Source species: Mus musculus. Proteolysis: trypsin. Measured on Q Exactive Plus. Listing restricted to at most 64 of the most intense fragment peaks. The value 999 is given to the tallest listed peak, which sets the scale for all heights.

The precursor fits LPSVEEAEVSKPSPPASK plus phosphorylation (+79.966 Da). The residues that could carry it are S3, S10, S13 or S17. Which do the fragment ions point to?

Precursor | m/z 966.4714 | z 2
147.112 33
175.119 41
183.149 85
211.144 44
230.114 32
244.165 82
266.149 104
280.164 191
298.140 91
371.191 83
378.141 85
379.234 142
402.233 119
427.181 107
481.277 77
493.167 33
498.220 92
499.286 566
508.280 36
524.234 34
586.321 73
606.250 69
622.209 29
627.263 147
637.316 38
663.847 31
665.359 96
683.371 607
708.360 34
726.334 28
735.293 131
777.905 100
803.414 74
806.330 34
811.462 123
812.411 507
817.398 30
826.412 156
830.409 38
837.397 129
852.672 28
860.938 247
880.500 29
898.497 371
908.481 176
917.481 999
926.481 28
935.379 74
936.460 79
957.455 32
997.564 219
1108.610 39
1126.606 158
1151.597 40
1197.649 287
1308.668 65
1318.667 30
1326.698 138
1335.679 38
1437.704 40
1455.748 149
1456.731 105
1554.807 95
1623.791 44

There is a fit between y9 at 898.497, y10 at 997.564 and y12 at 1197.649 and S3, and none between y9 at 898.497, y10 at 997.564 and y12 at 1197.649 and S10. Supporting ion data: y7 at 683.371, y9 at 898.497 and y12 at 1197.649. Fit: S3, not S13. Fits S3, not S17: y5 at 499.286, y7 at 683.371 and y9 at 898.497. S3 bears the modification, and the peptide is LPS[Phospho]VEEAEVSKPSPPASK.

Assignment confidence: 0.99
Ion assignments:
* 147.112 = y1
* 183.149 = a2
* 211.144 = b2
* 266.149 = PPA internal
* 280.164 = b3-H3PO4
* 378.141 = b3
* 379.234 = b4-H3PO4
* 402.233 = y4
* 481.277 = y5-H2O
* 493.167 = PS[Phospho]VE internal
* 499.286 = y5
* 508.280 = b5-H3PO4
* 586.321 = y6
* 606.250 = b5
* 622.209 = PS[Phospho]VEE internal
* 637.316 = b6-H3PO4
* 663.847 = y13^2+
* 665.359 = y7-H2O
* 683.371 = y7
* 708.360 = b7-H3PO4
* 735.293 = b6
* 777.905 = y15^2+
* 806.330 = b7
* 811.462 = y8
* 812.411 = y16-H3PO4^2+
* 837.397 = b8-H3PO4
* 860.938 = y17-H3PO4^2+
* 898.497 = y9
* 917.481 = prec-H3PO4^2+
* 935.379 = b8
* 936.460 = b9-H3PO4
* 957.455 = prec-H2O^2+
* 997.564 = y10
* 1108.610 = y11-H2O
* 1126.606 = y11
* 1151.597 = b11-H3PO4
* 1197.649 = y12
* 1308.668 = y13-H2O
* 1326.698 = y13
* 1335.679 = b13-H3PO4
* 1437.704 = y14-H2O
* 1554.807 = y15